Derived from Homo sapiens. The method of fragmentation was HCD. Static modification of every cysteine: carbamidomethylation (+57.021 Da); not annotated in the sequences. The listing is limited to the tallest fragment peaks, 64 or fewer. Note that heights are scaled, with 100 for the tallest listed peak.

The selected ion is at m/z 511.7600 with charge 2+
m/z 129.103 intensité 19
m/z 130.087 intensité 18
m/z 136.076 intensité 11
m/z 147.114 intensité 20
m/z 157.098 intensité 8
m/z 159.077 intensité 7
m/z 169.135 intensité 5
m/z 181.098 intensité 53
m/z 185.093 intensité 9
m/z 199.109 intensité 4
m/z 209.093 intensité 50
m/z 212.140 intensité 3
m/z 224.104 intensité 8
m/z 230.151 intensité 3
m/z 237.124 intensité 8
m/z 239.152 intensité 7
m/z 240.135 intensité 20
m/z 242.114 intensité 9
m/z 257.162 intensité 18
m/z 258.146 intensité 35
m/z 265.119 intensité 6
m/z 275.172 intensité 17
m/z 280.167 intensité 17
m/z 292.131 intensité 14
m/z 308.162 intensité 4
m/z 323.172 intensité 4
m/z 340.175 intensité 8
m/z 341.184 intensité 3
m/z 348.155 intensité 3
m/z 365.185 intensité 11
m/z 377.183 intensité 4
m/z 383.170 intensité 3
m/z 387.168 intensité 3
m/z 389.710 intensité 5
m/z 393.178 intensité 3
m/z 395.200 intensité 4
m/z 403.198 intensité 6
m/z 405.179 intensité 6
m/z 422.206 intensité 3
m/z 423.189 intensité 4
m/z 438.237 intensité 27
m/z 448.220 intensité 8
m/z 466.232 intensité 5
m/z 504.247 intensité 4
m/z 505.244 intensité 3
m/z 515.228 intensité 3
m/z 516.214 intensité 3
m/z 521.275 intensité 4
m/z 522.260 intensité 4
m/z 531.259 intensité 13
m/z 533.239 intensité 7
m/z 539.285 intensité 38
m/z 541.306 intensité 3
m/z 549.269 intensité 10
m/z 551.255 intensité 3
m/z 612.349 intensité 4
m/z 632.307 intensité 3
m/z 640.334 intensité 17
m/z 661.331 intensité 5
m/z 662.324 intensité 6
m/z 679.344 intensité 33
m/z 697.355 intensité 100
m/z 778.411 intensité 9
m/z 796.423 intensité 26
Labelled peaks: 697.36 y6 | 209.09 b2-H2O | 539.29 y4 | 258.15 y2-NH3 | 679.34 y6-H2O | 438.24 y3 | 796.42 y7 | 147.11 y1 | 129.10 y1-H2O | 257.16 y2-H2O | 130.09 y1-NH3 | 275.17 y2 | 640.33 y5 | 292.13 int. YQ | 136.08 imm. Y | 365.19 b4-H2O | 778.41 y7-H2O | 237.12 int. TY-CO | 157.10 int. VG | 340.18 y6-H2O 2+ | 159.08 int. GT | 265.12 int. TY | 466.23 b5-H2O | 389.71 y7-H2O 2+ | 522.26 y4-NH3 | 521.28 y4-H2O | 199.11 a2 | 423.19 int. GTTY | 308.16 b3-H2O | 393.18 int. TYQ
Peptide call: EPVGTTYQK
Certainty: probable
Modifications: none
Elemental formula: C45H71N11O16
Precursor mass error: -2.5 ppm
Share of listed intensity explained: 68%
From protein: Drebrin (DBN1, Q16643)
Species: Homo sapiens
Precursor neutral mass: 1021.505 Da
Order not shown by the fragments: E1-P2